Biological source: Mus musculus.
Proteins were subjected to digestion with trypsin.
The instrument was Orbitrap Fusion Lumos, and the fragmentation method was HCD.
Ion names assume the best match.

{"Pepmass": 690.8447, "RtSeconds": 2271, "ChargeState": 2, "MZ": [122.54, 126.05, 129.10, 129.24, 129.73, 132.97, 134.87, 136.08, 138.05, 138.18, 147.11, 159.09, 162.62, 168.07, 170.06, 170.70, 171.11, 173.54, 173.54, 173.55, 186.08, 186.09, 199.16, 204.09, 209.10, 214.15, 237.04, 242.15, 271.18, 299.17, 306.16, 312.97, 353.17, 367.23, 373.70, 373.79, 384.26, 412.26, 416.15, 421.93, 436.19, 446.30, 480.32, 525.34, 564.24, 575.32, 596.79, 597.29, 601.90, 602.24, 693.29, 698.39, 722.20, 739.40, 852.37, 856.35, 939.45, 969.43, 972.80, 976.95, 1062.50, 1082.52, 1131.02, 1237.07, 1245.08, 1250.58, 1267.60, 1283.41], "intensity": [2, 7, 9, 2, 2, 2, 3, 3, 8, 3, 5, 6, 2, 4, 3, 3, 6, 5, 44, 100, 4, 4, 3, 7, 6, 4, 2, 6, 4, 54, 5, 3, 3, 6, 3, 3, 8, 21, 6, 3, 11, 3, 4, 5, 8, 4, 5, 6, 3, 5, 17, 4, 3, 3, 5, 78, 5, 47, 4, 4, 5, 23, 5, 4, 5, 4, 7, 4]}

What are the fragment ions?
y1 +K	147.11
y3 +C[Carbamidomethyl]E	436.19
y4 +Q	564.24
y5 +E	693.29
y6 +Y	856.35
y7 +I	969.43
y8 +L	1082.52
y10 +GQ	1267.60
b2 +LG	171.11
b3 +Q	299.17
b4 +L	412.26
b5 +I	525.34
y1-H2O	129.10
y9-H2O^2	596.79
y10-NH3	1250.58
a3	271.18
a4	384.26
internal-GQ	186.09
internal-QL-CO	214.15
internal-QL	242.15
imm(Y)	136.08
y9-H2O^2 M+1	597.29

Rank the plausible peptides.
{"LGQLIYEQC[Carbamidomethyl]EK": "almost certain, 99%"}

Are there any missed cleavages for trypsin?
No missed cleavages.

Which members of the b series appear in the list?
b2, b3, b4 and b5.